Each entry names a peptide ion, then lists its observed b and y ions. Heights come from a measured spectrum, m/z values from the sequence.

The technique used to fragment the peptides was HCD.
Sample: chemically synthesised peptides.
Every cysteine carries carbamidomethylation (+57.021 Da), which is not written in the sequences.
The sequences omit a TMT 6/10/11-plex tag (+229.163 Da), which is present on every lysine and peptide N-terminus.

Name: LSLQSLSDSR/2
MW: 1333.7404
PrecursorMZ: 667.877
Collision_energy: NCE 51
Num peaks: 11
175.119 39 y1
262.151 100 y2
343.254 30 b1
377.178 2 y3
430.286 47 b2
464.210 2 y4
543.370 19 b3
577.294 1 y5
664.326 2 y6
671.429 14 b4
758.461 4 b5

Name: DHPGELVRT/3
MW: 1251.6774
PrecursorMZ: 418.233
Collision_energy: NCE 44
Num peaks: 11
241.632 3 b2++
276.167 3 y2
318.669 2 b4++
345.197 100 b1
375.235 5 y3
383.190 3 b5++
482.256 23 b2
488.319 8 y4
617.362 4 y5
674.383 22 y6
771.436 2 y7

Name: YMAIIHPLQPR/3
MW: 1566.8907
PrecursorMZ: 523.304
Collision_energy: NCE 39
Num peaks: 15
175.119 4 y1
272.172 10 y2
305.687 8 y5++
374.217 5 y6++
393.234 7 b1
400.230 9 y3
479.773 3 b6++
513.314 14 y4
524.274 15 b2
595.311 60 b3
610.367 100 y5
708.395 62 b4
747.426 13 y6
821.479 23 b5
860.510 3 y7

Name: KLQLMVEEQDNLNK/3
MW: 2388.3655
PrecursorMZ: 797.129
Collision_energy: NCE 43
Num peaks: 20
294.218 11 b1++
350.760 16 b2++
376.276 21 y1
414.789 100 b3++
471.331 56 b4++
490.319 24 y2
536.851 36 b5++
586.385 11 b6++
587.428 13 b1
603.403 7 y3
650.907 8 b7++
715.428 2 b8++
717.446 7 y4
828.571 11 b3
832.473 4 y5
836.971 1 b10++
941.655 6 b4
960.531 1 y6
1072.695 4 b5
1089.574 1 y7